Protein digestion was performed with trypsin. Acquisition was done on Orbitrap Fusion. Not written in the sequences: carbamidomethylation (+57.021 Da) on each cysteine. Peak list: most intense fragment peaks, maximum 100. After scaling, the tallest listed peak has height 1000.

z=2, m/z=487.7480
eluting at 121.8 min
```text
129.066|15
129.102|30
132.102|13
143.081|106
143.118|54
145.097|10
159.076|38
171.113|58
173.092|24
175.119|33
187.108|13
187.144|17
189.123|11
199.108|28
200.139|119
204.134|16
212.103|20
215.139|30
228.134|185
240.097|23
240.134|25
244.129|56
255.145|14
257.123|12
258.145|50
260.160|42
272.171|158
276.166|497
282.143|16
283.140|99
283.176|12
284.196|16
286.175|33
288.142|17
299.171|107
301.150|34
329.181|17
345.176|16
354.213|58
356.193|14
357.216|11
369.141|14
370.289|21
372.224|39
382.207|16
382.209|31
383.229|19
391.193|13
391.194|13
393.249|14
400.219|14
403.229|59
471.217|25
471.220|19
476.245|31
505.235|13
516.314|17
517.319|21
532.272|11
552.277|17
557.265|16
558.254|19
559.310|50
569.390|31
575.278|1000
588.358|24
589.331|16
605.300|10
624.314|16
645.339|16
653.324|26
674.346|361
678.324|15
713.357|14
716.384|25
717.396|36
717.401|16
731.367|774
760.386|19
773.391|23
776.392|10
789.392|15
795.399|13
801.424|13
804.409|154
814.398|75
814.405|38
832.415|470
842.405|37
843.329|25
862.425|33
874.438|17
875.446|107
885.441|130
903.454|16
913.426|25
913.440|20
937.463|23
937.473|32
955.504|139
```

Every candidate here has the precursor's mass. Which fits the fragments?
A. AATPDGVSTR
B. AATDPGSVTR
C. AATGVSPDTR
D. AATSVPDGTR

Candidate C. Count the b and y ions that match: 7 for A, 7 for B, 13 for C and 7 for D.

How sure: very high
Peak labels: 143.081 = b2, 145.097 = internal AT-CO, 159.076 = internal TG, 173.092 = internal AT, 175.119 = y1, 187.108 = internal VS, 240.134 = internal TGV-H2O, 244.129 = b3, 258.145 = internal TGV, 276.166 = y2, 283.140 = b4-H2O, 288.142 = y5++, 301.150 = b4, 329.181 = internal ATGV, 345.176 = internal TGVS, 372.224 = a5, 382.209 = b5-H2O, 391.193 = y3, 400.219 = b5, 471.220 = y4-NH3, 557.265 = y5-H2O, 558.254 = y5-NH3, 575.278 = y5, 674.346 = y6, 713.357 = y7-H2O, 731.367 = y7, 814.405 = y8-H2O, 832.415 = y8, 885.441 = y9-H2O, 903.454 = y9